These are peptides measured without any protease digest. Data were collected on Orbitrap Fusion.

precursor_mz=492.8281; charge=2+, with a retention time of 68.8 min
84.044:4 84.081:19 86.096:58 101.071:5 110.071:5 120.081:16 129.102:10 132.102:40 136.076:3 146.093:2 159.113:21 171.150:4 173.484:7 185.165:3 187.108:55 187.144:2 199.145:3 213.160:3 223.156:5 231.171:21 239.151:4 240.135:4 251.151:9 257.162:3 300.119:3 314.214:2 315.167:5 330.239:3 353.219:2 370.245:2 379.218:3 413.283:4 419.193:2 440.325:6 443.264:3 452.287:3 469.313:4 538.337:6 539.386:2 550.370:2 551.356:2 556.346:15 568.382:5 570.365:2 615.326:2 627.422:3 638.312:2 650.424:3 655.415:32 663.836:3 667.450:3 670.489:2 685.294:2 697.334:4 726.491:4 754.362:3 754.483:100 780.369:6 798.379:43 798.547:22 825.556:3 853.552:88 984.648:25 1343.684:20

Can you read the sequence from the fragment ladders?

Precursor (2+) at m/z 492.8281: neutral mass 983.642 Da.

y ladder as read from the C-terminus, with water plus a proton (19.018) as the base:
y1 132.102: +113.084 = L/I
y2 231.171: +99.069 = V
y3 330.239: +99.068 = V
y ion 670.489: +340.250 = an open gap
y ion 798.547: +128.058 = Q
Delta (MH+ - last y): 186.10 = a gap that could be S + V

The b ions, taken from the N-terminus, build up from a proton (1.007):
b2 187.108: +186.101 = a gap that could be S + V
b3 315.167: +128.059 = Q
b4 443.264: +128.097 = K
b5 556.346: +113.082 = L/I
b6 655.415: +99.069 = V
b7 754.483: +99.068 = V
b8 853.552: +99.069 = V
Beyond the last b ion, up to the whole peptide (MH+, less water): 113.09 = L/I

These singly charged ions give only part of the sequence: <gap 186.101>QKLVVVL. Each L may be isoleucine.

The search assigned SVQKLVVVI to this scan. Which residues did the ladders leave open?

The gap of 186.101 is SV, calculated 186.100.
Peptide mass: 983.638 Da (calculated).

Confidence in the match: secure
Labelled peaks:
imm(Q-NH3): 84.044
imm(K-NH3): 84.081
imm(L/I): 86.096
imm(Q): 101.071
y1: 132.102
a2: 159.113
VV-CO internal: 171.150
b2: 187.108
VV internal: 199.145
y2-H2O: 213.160
y2: 231.171
QK internal: 257.162
b3: 315.167
y3: 330.239
QKL internal: 370.245
KLVV internal: 440.325
b4: 443.264
VQKL internal: 469.313
b5-H2O: 538.337
b5: 556.346
a6: 627.422
b6: 655.415
y6: 670.489
a7: 726.491
b7: 754.483
y7: 798.547
a8: 825.556
b8: 853.552
p: 984.648